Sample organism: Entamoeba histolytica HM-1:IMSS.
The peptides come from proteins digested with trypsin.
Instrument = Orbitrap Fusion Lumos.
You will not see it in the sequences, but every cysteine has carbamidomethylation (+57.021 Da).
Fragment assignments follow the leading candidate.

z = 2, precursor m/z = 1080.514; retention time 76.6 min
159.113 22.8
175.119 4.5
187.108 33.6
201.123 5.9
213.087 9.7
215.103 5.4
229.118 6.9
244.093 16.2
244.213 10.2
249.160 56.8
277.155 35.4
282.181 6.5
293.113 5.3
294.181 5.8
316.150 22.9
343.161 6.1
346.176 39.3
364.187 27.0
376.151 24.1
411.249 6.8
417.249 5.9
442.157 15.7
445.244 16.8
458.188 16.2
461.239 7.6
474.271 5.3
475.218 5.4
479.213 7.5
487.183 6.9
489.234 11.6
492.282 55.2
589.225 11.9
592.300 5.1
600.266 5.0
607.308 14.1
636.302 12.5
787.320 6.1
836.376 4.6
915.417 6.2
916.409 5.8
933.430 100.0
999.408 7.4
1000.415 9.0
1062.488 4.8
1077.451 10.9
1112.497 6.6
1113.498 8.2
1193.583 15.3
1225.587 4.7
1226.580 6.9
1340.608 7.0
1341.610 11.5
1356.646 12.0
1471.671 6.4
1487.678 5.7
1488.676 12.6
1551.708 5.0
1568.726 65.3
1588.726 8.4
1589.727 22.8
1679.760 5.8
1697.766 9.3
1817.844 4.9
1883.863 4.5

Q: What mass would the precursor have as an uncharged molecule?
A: Multiplying (m/z − 1.00728) by 2 gives a neutral mass of 2159.013 Da.

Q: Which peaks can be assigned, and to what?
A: 294.18 is y2; 492.28 is y4; 607.31 is y5; 836.38 is y7; 933.43 is y8; 1193.58 is y10; 1356.65 is y11; 1471.67 is y12; 1568.73 is y13; 1697.77 is y14; 1883.86 is y16; 277.16 is b2; 364.19 is b3; 592.30 is b5; 474.27 is y4-H2O; 915.42 is y8-H2O; 916.41 is y8-NH3; 1062.49 is y9-H2O; 1551.71 is y13-NH3; 1679.76 is y14-H2O; 346.18 is b3-H2O; 445.24 is b4-H2O; 249.16 is a2; 159.11 is int SV-CO; 187.11 is int SV; 201.12 is int IS; 213.09 is int PD; 229.12 is int VE; 316.15 is int SVE; 376.15 is int PDY; 442.16 is int PNDD; 489.23 is int PDYI; 636.30 is int PDYIF

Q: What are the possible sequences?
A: YISVEPDYIFPNDDPTFK
Estimated probability: 99%
Also possible: none found

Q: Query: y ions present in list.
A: y2, y4, y5, y7, y8, y10, y11, y12, y13, y14 and y16.

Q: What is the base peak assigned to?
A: m/z 933.430 is identified as y8, representing the last 8 residues (PNDDPTFK), charge 1+.

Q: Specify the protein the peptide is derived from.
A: Rap/Ran GTPase-activating protein, putative (EHI_152690, C4LSV3), residues 467 to 484; the same sequence is also encoded elsewhere (other genes: 1).

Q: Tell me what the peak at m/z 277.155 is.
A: Assignment for m/z 277.155: b2, i.e. the first 2 residues (YI), charge 1+.